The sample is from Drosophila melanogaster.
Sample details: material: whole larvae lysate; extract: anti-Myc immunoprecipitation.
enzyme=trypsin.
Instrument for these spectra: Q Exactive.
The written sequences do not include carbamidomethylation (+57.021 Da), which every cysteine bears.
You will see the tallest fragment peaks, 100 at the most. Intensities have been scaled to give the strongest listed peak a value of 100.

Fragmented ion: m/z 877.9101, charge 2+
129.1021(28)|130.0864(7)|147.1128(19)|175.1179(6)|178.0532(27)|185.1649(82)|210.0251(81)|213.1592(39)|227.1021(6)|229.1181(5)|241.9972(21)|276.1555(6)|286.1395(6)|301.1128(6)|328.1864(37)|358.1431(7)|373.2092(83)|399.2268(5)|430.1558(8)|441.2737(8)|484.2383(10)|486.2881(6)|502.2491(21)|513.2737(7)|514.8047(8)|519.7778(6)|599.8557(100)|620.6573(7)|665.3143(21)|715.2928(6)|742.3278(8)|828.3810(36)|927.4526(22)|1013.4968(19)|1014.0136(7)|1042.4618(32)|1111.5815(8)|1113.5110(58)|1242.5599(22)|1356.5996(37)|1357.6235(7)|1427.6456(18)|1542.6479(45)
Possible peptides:
1) LVDANEADVYYEPEK	0.99
Modified residues: none; Formula: C78H115N17O29; Matched intensity: 66%; Bonds covered: 13 of 14; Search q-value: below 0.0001; Neutral mass: 1753.806 Da; Residues whose order the peaks leave open: L1-V2
Fragment annotation: y1-H2O at 129.1021, y1-NH3 at 130.0864, y1 at 147.1128, a2 at 185.1649, b2 at 213.1592, internal EP at 227.1021, y2 at 276.1555, internal VDA at 286.1395, internal DAN at 301.1128, b3 at 328.1864, y3 at 373.2092, b4 at 399.2268, internal DANE at 430.1558, y4-H2O at 484.2383, y4 at 502.2491, b5 at 513.2737, y5 at 665.3143, b8 at 828.3810, b9 at 927.4526, y8 at 1042.4618, y9 at 1113.5110, y10 at 1242.5599, y11 at 1356.5996, y12 at 1427.6456, y13 at 1542.6479